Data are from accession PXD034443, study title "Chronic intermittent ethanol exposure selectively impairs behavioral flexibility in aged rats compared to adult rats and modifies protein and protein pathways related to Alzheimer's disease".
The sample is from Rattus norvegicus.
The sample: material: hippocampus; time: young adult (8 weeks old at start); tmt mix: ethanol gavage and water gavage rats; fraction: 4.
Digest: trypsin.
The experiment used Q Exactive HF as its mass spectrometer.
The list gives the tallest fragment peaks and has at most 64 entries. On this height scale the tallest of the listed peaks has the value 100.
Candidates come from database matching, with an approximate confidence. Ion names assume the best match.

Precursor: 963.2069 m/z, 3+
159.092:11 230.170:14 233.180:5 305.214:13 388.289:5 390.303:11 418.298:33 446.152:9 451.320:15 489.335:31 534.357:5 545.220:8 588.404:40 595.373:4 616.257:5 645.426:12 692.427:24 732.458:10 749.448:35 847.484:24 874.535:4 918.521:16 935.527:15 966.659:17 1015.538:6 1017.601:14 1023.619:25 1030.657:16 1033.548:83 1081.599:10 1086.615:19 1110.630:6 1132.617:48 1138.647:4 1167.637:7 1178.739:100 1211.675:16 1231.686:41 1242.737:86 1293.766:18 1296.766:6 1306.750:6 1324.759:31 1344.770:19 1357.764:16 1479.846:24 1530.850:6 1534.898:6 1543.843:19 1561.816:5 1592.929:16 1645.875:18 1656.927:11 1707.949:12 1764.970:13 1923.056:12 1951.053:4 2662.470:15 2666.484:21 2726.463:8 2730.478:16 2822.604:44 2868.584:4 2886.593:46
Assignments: 451.320 = y_1; 1030.657 = y_3; 1242.737 = y_5; 1357.764 = y_6; 1543.843 = y_7; 1656.927 = y_8; 418.298 = b_1; 489.335 = b_2; 588.404 = b_3; 645.426 = b_4; 732.458 = b_5; 847.484 = b_6; 918.521 = b_7; 1033.548 = b_8; 1132.617 = b_9; 1231.686 = b_10; 1344.770 = b_11; 1530.850 = b_12; 1645.875 = b_13; 534.357 = y_2-CH4SO; 966.659 = y_3-CH4SO; 1178.739 = y_5-CH4SO; 1293.766 = y_6-CH4SO; 1479.846 = y_7-CH4SO; 1592.929 = y_8-CH4SO; 1015.538 = b_8-H2O; 390.303 = a_1; 159.092 = W immonium; 305.214 = cleaved tag
Leading candidate: [TMTpro]-IAVGSDADVVIWDPDK[TMTpro]M[Oxidation]K[TMTpro]
Confidence: confident
Not ruled out: none in contention
Formula: C111[13C]21H214N24[15N]6O38S; Precursor mass error: +0.2 ppm; Cleavages seen: 15 of 17; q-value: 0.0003; Protein's organism: Rattus norvegicus; Measured neutral mass: 2886.599 Da; Order taken from the database: P14-D15, K16-M17